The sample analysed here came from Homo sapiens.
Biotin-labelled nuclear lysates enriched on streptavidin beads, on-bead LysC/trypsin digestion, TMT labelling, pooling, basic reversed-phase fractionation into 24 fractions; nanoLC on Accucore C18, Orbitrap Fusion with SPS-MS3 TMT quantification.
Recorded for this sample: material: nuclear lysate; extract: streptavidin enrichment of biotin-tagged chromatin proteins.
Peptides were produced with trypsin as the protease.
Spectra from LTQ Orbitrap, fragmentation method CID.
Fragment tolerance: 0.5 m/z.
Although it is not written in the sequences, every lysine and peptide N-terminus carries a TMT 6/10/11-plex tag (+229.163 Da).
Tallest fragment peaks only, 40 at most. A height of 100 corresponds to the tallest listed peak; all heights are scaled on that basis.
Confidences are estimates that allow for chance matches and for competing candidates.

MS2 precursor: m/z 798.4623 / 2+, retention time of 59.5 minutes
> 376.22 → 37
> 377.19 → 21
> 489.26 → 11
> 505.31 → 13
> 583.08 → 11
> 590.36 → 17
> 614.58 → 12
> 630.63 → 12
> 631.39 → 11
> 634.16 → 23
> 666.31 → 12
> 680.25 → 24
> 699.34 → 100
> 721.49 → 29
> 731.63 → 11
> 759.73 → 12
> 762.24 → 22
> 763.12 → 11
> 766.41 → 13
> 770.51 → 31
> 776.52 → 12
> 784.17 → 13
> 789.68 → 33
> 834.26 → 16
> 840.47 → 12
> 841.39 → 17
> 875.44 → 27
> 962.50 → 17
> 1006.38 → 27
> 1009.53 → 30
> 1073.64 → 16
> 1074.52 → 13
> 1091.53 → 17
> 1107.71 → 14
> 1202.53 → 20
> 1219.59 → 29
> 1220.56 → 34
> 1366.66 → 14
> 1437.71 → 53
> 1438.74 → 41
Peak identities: y1 +K 376.22 | y2 +L 489.26 | y3 +T 590.36 | y4 +M 721.49 | y6 +QL 962.50 | y7 +E 1091.53 | y8 +Q 1219.59 | b1 +F 377.19 | b2 +Q 505.31 | b3 +E 634.16 | b4 +Q 762.24 | b5 +L 875.44 | b6 +M 1006.38 | b8 +TL 1220.56 | b8-H2O 1202.53 | parent-H2O²⁺ 789.68 | b4 13C 763.12
Match: FQEQLMTLK
Match probability: 0.99
Alternative assignments: none
Modified residues: only the fixed ones
Theoretical neutral mass: 1594.9158 Da
Precursor mass error: -3.6 ppm
Backbone bonds with an ion: 8 of 8
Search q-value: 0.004
Source protein: Nuclear mitotic apparatus protein 1 (NUMA1, Q14980)
Residues whose order the peaks leave open: none